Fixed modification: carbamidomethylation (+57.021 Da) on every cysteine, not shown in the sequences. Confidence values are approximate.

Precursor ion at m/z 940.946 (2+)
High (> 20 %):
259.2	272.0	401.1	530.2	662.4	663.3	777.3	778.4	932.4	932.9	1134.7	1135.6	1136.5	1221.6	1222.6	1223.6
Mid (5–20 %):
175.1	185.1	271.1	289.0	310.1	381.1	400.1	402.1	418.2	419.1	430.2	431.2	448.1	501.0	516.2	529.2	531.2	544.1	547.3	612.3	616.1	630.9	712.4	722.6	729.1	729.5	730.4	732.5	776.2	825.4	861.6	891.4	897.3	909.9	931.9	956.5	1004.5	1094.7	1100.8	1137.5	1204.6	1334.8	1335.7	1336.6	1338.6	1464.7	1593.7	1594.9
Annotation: 175.1 [y1], 662.4 [y5], 777.3 [y6], 1134.7 [y9], 1221.6 [y10], 1334.8 [y11], 732.5 [y12^2], 418.2 [b3], 547.3 [b4], 1593.7 [b13], 430.2 [y3-18], 431.2 [y3-17], 1204.6 [y10-17], 271.1 [b2-18], 272.0 [b2-17], 401.1 [b3-17], 529.2 [b4-18], 530.2 [b4-17], 730.4 [b6-17], 932.4 [p-18^2], 531.2 [b4-17 M+1], 663.3 [y5 M+1], 1222.6 [y10 M+1], 1335.7 [y11 M+1], 1594.9 [b13 M+1]
First choice: QCEEISPFIN(+0.98)TLCLR
Posterior probability: 98%
Elemental formula: C80H129N21O27S2 | Calculated mass: 1879.8808 Da | Share of listed intensity explained: 53% | Bond coverage: 8 of 14

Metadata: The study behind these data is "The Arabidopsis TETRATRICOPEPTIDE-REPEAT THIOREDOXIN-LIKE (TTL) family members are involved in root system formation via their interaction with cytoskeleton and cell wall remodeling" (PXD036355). Taxon: Arabidopsis thaliana. Experimental condition: material: seedlings (2-week-old); extract: anti-GFP immunoprecipitate. Proteins were subjected to digestion with trypsin. Source instrument: Orbitrap Fusion. Fragment m/z values are accurate only to about 0.5.